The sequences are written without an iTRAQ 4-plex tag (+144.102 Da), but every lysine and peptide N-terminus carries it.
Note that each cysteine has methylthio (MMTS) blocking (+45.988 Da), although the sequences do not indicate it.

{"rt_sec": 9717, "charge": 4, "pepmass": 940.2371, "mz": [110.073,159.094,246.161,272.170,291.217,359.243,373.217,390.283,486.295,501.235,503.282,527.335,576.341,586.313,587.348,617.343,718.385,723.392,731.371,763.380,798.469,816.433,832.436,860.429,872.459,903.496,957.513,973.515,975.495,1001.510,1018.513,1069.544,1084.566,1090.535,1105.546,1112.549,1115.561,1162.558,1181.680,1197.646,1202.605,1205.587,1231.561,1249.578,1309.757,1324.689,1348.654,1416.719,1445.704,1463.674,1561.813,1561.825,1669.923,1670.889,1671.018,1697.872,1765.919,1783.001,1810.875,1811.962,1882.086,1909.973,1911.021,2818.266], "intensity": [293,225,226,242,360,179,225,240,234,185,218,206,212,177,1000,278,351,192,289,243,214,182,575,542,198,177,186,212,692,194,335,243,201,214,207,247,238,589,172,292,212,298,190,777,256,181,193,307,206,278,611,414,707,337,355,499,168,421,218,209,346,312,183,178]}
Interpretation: TLIDPDRILQHDHLVIDGVDVSGSWNTMITPR 99%
Mods: only the fixed ones
Monoisotopic mass: 3756.9379 Da
Mass error: -5.0 ppm
Matched intensity: 43%
Organism: Acidithiobacillus ferrooxidans
Measured neutral mass: 3756.919 Da
Peaks accounted for: 110.073 imm(H); 159.094 imm(W); 246.161 b1+; 272.170 y2+; 359.243 b2+; 373.217 y3+; 486.295 y4+; 501.235 y8-NH3++; 587.348 b4+; 617.343 y5+; 718.385 y6+; 832.436 y7+; 1018.513 y8+; 1090.535 y20-NH3++; 1105.546 y9+; 1162.558 y10+; 1181.680 b9+; 1231.561 y11-H2O+; 1249.578 y11+; 1309.757 b10+; 1348.654 y12+; 1445.704 y13-H2O+; 1463.674 y13+; 1561.825 b12+; 1811.962 b14+; 1911.021 b15+

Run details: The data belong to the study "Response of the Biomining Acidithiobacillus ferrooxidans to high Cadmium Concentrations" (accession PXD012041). Sample organism: Acidithiobacillus ferrooxidans ATCC 53993. Conditions of this sample: strain: ATCC 53993; material: cells; itraq mix: control (114), adapted to 100 mM CdSO4 (115), 60 min shock in 75 mM CdSO4 (116). The sample was digested using trypsin. Acquired on TripleTOF 5600.